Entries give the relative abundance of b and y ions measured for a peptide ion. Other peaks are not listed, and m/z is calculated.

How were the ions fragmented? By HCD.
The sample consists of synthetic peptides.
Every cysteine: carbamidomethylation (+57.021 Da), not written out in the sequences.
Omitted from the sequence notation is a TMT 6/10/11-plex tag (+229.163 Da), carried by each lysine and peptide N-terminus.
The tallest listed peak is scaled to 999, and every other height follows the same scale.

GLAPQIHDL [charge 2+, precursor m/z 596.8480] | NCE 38
247.129	20	y2
287.192	40	b1
384.188	440	y3
400.276	200	b2
471.313	879	b3
473.787	100	b7(2+)
497.272	30	y4
531.301	210	b8(2+)
568.366	60	b4
696.424	999	b5
722.383	40	y6
809.508	460	b6

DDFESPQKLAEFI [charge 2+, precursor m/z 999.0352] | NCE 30
279.170	10	y2
345.197	110	b1
460.224	310	b2
607.292	60	b3
703.372	250	b8(2+)
736.335	190	b4
759.914	420	b9(2+)
795.432	480	b10(2+)
823.367	150	b5
859.954	999	b11(2+)
933.488	609	b12(2+)
949.592	40	y6
1048.479	30	b7
1174.703	130	y8
1261.735	100	y9
1390.778	30	y10
1405.736	10	b8
1537.846	70	y11
1652.873	30	y12

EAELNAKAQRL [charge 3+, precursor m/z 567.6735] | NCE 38
132.102	75	y1
288.203	151	y2
359.213	603	b1
416.262	94	y3
422.782	57	y5(2+)
430.250	302	b2
458.301	170	y6(2+)
487.299	207	y4
515.322	471	y7(2+)
559.292	999	b3
571.864	584	y8(2+)
607.861	716	b7(2+)
636.385	94	y9(2+)
643.379	377	b8(2+)
671.904	415	y10(2+)
707.409	358	b9(2+)
786.419	170	b5
844.557	38	y5
857.457	57	b6
915.594	38	y6
1029.637	57	y7
1142.721	19	y8

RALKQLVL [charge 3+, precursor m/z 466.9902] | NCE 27
132.102	388	y1
193.639	166	b1(2+)
229.158	111	b2(2+)
231.170	333	y2
464.329	277	b4(2+)
528.358	444	b5(2+)
584.900	999	b6(2+)
634.434	832	b7(2+)

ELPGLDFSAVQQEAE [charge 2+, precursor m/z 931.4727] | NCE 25
148.060	135	y1
219.098	135	y2
348.140	125	y3
359.213	166	b1
472.297	718	b2
476.199	343	y4
569.350	21	b3
604.257	395	y5
626.371	52	b4
703.326	94	y6
739.455	270	b5
774.363	42	y7
854.482	323	b6
861.395	52	y8
1001.551	281	b7
1008.463	21	y9
1088.583	260	b8
1159.620	552	b9
1258.688	999	b10
1386.747	333	b11
1390.649	83	y13
1514.805	52	b12